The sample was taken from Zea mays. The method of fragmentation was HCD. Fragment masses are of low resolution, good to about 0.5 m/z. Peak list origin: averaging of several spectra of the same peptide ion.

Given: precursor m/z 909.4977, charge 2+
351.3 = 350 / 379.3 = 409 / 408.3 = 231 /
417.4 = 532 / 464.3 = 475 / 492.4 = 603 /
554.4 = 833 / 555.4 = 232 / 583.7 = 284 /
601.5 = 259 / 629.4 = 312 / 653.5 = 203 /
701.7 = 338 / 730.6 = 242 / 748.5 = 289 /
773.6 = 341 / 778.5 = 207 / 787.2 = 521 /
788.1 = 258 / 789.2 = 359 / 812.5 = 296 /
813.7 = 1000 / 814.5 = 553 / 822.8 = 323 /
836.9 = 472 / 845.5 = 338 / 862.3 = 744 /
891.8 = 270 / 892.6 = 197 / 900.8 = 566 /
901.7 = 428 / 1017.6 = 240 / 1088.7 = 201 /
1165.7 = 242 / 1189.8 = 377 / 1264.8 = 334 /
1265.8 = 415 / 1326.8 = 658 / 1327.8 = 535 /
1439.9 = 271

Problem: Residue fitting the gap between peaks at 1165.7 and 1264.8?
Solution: The two peaks differ by 99.1; this matches valine (V), residue mass 99.1.

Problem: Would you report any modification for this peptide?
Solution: No, there is none to report.

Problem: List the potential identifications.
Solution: GLAHLHTAHNLVHGNVK
Probability correct: 0.99

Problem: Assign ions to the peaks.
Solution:
| m/z | ion |
|---|---|
| 554.4 | y5 |
| 1326.8 | y12 |
| 492.4 | b5 |
| 900.8 | p-H2O++ |
| 1327.8 | y12 iso1 |
| 417.4 | y4 |
| 787.2 | b15++ |
| 464.3 | a5 |
| 379.3 | b4 |
| 1189.8 | y11 |
| 789.2 | y14++ |
| 351.3 | a4 |
| 1264.8 | b12 |
| 629.4 | b6 |
| 748.5 | y7-H2O |
| 583.7 | b11++ |
| 1439.9 | y13 |
| 601.5 | a6 |
| 730.6 | b7 |
| 1165.7 | b11 |
| 1017.6 | y9 |
| 555.4 | y5 iso1 |
| 653.5 | y6 |
| 1088.7 | y10 |